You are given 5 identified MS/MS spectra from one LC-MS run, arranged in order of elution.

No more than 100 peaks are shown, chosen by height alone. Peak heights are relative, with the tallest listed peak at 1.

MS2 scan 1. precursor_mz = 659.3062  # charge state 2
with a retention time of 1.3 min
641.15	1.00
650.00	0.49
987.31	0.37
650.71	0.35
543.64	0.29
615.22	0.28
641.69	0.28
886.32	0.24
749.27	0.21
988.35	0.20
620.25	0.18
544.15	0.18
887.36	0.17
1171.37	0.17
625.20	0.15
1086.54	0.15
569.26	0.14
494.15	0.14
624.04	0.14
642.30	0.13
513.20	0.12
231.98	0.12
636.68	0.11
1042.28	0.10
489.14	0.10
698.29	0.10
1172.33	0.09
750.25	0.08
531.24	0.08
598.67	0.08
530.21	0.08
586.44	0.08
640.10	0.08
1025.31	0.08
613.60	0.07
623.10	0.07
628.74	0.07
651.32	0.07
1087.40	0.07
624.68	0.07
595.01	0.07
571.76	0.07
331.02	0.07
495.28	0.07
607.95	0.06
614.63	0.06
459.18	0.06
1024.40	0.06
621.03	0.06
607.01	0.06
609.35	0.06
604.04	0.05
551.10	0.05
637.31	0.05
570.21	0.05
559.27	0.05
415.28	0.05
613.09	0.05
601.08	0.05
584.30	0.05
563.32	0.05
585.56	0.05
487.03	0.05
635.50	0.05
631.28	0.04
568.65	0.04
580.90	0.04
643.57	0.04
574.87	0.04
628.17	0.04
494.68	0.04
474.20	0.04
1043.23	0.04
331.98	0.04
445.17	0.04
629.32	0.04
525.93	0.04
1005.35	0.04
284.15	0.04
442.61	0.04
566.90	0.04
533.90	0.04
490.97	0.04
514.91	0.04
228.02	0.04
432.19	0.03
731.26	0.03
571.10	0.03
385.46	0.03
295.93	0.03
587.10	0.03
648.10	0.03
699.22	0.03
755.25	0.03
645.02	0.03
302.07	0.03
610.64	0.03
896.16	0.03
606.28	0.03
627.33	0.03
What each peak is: 231.98 -> b2 | 331.02 -> b3 | 432.19 -> b4 | 459.18 -> y4-NH3 | 494.15 -> y9^2 | 543.64 -> y10^2 | 551.10 -> b5-H2O | 563.32 -> y5 | 569.26 -> b5 | 570.21 -> b5 M+1 | 598.67 -> y11-H2O^2 | 620.25 -> y6 | 650.00 -> precursor-H2O^2 | 698.29 -> b6 | 699.22 -> b6 M+1 | 731.26 -> y7-H2O | 749.27 -> y7 | 750.25 -> y7 M+1 | 755.25 -> b7 | 886.32 -> y8 | 887.36 -> y8 M+1 | 987.31 -> y9 | 988.35 -> y9 M+1 | 1024.40 -> b10-H2O | 1025.31 -> b10-NH3 | 1042.28 -> b10 | 1043.23 -> b10 M+1 | 1086.54 -> y10 | 1087.40 -> y10 M+1 | 1171.37 -> b11 | 1172.33 -> b11 M+1
Candidates:
1. CQVTHEGSTVEK | 99%
Calculated monoisotopic mass: 1316.6031 Da
Backbone bonds with an ion: 8 of 11
Residues whose order the peaks leave open: C1-Q2, S8-V10

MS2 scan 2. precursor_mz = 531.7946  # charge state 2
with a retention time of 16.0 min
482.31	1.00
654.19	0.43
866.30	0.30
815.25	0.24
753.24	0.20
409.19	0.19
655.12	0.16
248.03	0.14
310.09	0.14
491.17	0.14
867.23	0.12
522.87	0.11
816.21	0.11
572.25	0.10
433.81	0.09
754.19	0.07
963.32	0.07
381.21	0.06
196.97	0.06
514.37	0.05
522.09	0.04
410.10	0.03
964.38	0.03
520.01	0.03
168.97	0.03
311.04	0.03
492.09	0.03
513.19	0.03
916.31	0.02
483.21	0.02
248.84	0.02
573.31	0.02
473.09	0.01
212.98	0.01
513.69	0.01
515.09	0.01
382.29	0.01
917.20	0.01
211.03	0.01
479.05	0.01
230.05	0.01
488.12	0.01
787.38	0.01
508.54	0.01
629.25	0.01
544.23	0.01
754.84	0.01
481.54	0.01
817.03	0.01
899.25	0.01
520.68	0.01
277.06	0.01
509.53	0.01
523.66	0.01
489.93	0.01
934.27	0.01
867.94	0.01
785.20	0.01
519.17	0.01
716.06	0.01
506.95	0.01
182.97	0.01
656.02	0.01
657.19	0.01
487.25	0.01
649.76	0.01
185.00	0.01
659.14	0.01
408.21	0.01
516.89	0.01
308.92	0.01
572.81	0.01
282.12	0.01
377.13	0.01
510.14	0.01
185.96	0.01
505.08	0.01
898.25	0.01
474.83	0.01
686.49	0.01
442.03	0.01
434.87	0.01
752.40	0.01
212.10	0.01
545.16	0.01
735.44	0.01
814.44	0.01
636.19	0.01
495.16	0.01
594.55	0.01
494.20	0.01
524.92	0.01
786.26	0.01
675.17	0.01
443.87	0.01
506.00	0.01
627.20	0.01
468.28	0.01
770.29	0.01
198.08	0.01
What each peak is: 168.97 -> a2 | 196.97 -> b2 | 248.03 -> y2 | 310.09 -> b3 | 381.21 -> a4 | 409.19 -> b4 | 410.10 -> b4 M+1 | 433.81 -> y8^2 | 482.31 -> y9^2 | 491.17 -> y5 | 492.09 -> y5 M+1 | 522.87 -> precursor-H2O^2 | 572.25 -> b5 | 654.19 -> y6 | 655.12 -> y6 M+1 | 753.24 -> y7 | 754.19 -> y7 M+1 | 815.25 -> b8 | 816.21 -> b8 M+1 | 866.30 -> y8 | 867.23 -> y8 M+1 | 916.31 -> b9 | 917.20 -> b9 M+1 | 963.32 -> y9 | 964.38 -> y9 M+1
Candidates:
1. VPLVYGGETK | 99%
Calculated monoisotopic mass: 1061.5757 Da
Backbone bonds with an ion: 7 of 9
Residues whose order the peaks leave open: G6-E8

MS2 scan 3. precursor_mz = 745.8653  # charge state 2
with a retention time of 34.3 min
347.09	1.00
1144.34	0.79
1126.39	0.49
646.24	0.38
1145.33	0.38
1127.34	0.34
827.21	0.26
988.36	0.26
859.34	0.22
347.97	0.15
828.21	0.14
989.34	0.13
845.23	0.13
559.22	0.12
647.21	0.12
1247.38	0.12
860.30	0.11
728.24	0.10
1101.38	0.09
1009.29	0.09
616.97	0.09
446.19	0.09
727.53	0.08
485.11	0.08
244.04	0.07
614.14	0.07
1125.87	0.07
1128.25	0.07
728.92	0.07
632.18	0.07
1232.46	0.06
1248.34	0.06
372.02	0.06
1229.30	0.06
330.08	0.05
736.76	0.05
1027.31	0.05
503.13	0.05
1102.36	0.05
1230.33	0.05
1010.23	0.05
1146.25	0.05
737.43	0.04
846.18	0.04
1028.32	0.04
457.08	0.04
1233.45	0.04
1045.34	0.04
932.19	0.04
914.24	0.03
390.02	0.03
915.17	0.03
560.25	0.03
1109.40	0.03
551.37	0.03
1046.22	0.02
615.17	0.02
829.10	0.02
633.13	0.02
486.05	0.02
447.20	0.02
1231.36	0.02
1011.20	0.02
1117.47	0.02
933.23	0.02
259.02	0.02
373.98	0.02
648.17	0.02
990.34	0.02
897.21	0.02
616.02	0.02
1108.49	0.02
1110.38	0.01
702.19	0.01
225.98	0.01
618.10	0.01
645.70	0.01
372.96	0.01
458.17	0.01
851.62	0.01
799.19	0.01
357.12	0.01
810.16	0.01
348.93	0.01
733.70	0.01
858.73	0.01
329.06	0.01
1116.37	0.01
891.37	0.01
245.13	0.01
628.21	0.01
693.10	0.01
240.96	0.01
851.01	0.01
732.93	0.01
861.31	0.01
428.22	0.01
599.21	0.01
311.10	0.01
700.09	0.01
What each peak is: 244.04 -> y2 | 330.08 -> y3-NH3 | 347.09 -> y3 | 372.02 -> b3-H2O | 372.96 -> b3-H2O M+1 | 390.02 -> b3 | 446.19 -> y4 | 447.20 -> y4 M+1 | 485.11 -> b4-H2O | 486.05 -> b4-H2O M+1 | 503.13 -> b4 | 551.37 -> y10^2 | 559.22 -> y5 | 560.25 -> y5 M+1 | 614.14 -> b5-H2O | 615.17 -> b5-H2O M+1 | 616.97 -> y11^2 | 632.18 -> b5 | 633.13 -> b5 M+1 | 646.24 -> y6 | 647.21 -> y6 M+1 | 728.24 -> y7-NH3 or b6-H2O | 736.76 -> precursor-H2O^2 | 827.21 -> b7-H2O | 845.23 -> b7 | 846.18 -> b7 M+1 | 859.34 -> y8 | 860.30 -> y8 M+1 | 914.24 -> b8-H2O | 932.19 -> b8 | 933.23 -> b8 M+1 | 988.36 -> y9 | 989.34 -> y9 M+1 | 1027.31 -> b9-H2O | 1045.34 -> b9 | 1046.22 -> b9 M+1 | 1101.38 -> y10 | 1102.36 -> y10 M+1 | 1126.39 -> b10-H2O | 1127.34 -> b10-H2O M+1 | 1144.34 -> b10 | 1145.33 -> b10 M+1 | 1232.46 -> y11 | 1233.45 -> y11 M+1 | 1247.38 -> b11 | 1248.34 -> b11 M+1
Candidates:
1. EEMLENVSLVCPK | 99%
Calculated monoisotopic mass: 1489.7157 Da
Backbone bonds with an ion: 9 of 12
Residues whose order the peaks leave open: N6-V7, P12-K13

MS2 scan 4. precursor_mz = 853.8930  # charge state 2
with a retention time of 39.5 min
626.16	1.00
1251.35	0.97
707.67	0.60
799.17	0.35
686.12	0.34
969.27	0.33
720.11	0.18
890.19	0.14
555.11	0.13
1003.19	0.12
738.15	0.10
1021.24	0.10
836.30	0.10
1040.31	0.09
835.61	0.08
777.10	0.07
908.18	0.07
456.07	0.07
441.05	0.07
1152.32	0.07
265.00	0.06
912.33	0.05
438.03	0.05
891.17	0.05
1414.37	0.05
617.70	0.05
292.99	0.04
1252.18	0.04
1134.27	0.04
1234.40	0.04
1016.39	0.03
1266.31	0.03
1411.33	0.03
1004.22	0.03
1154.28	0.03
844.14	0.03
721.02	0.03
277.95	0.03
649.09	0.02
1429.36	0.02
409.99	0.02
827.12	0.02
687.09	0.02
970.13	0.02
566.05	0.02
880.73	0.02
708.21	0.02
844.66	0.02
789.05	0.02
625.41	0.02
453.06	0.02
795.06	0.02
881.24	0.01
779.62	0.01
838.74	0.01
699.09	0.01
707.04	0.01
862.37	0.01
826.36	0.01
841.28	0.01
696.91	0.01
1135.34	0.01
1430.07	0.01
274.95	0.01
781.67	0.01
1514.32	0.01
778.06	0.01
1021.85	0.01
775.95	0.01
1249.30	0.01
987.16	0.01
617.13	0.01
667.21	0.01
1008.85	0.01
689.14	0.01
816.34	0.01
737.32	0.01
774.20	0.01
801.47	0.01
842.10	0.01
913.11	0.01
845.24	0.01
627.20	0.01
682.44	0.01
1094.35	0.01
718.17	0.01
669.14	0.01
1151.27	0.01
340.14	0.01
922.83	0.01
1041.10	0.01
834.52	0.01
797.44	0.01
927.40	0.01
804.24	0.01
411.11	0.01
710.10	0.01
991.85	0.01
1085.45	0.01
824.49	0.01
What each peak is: 265.00 -> a2 | 277.95 -> y2 | 292.99 -> b2 | 438.03 -> b3-H2O | 441.05 -> y3 | 456.07 -> b3 | 555.11 -> y4 | 626.16 -> y11^2 | 649.09 -> b5-H2O | 686.12 -> y5 | 687.09 -> y5 M+1 | 707.67 -> y12^2 | 720.11 -> b6-H2O | 738.15 -> b6 | 777.10 -> b7-H2O | 799.17 -> y6 | 890.19 -> b8-H2O | 908.18 -> b8 | 912.33 -> y7 | 969.27 -> y8 | 970.13 -> y8 M+1 | 1003.19 -> b9-H2O | 1021.24 -> b9 | 1040.31 -> y9 | 1134.27 -> b10-H2O | 1152.32 -> b10 | 1154.28 -> y10 | 1234.40 -> y11-NH3 | 1251.35 -> y11 | 1252.18 -> y11 M+1 | 1266.31 -> b11 | 1411.33 -> b12-H2O | 1414.37 -> y12 | 1429.36 -> b12
Candidates:
1. EYYPNAGLIMNYCR | 90%
Calculated monoisotopic mass: 1705.7592 Da
Backbone bonds with an ion: 11 of 13
Residues whose order the peaks leave open: E1-Y2, C13-R14

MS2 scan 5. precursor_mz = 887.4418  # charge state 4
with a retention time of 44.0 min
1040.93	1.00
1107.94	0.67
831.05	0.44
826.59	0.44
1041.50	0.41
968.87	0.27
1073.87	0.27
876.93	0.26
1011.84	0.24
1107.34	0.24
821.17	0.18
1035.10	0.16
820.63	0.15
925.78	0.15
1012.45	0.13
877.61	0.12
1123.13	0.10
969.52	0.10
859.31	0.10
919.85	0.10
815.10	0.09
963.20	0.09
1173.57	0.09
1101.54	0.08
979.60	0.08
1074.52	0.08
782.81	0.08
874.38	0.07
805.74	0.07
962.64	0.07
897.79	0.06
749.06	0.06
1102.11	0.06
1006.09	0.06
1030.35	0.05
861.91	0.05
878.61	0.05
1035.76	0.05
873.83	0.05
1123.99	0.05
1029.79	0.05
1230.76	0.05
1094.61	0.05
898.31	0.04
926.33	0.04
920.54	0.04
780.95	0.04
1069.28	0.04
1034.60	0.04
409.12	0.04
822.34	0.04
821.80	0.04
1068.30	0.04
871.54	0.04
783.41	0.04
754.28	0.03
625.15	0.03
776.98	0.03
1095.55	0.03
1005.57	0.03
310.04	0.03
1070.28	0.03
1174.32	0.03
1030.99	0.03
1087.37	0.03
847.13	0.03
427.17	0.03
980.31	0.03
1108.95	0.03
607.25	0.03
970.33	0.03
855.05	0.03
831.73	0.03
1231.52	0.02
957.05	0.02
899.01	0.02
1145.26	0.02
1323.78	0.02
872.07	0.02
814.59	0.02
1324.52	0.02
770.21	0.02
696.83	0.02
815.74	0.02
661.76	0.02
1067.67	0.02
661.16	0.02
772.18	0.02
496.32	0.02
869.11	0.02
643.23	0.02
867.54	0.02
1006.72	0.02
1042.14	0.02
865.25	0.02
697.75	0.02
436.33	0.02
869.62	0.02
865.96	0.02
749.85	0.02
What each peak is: 821.17 -> y22^3 | 871.54 -> y7 | 876.93 -> b15^2 | 925.78 -> y24^3 | 968.87 -> y25^3 | 979.60 -> y17^2 | 1011.84 -> y26^3 | 1040.93 -> y27^3 | 1073.87 -> y28^3 | 1094.61 -> y19^2 | 1107.94 -> y29^3 | 1123.13 -> y20^2 | 1230.76 -> y22^2 | 1323.78 -> y23^2
Candidates:
1. ILTVSEEEWNTGETYTCVVAHEALPNRVTER | 90%
Calculated monoisotopic mass: 3545.7097 Da
Backbone bonds with an ion: 13 of 30
Residues whose order the peaks leave open: N10-T11, E13-T14, T16-L24, P25-R31

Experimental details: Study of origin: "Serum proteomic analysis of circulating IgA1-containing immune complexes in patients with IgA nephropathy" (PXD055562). The sample comes from Homo sapiens. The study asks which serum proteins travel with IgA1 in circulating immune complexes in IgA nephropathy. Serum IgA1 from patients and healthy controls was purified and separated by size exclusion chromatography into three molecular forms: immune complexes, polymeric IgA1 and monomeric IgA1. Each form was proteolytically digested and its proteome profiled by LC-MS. The sample was digested using trypsin. For these measurements the instrument was LTQ Orbitrap Velos. Fragment masses are of low resolution, good to about 0.5 m/z.